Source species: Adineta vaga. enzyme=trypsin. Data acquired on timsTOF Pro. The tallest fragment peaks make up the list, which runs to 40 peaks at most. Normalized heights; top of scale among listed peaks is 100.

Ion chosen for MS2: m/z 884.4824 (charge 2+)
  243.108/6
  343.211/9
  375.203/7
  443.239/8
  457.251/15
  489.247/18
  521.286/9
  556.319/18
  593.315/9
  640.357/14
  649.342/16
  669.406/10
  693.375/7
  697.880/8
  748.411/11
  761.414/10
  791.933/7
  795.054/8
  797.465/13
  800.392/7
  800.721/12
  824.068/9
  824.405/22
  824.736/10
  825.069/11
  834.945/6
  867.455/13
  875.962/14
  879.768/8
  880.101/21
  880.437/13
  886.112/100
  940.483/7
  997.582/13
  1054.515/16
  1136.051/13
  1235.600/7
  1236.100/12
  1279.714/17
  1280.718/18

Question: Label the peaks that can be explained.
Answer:
mz,ion
343.211,y3
457.251,y4
556.319,y5
669.406,y6
797.465,y7
997.582,y9
1279.714,y12
640.357,y12²⁺
761.414,y14²⁺
834.945,y15²⁺
375.203,b3
489.247,b4
875.962,p-NH3²⁺
1280.718,y12 13C

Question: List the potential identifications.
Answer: VFQNPANLSQLVNRPA (0.99)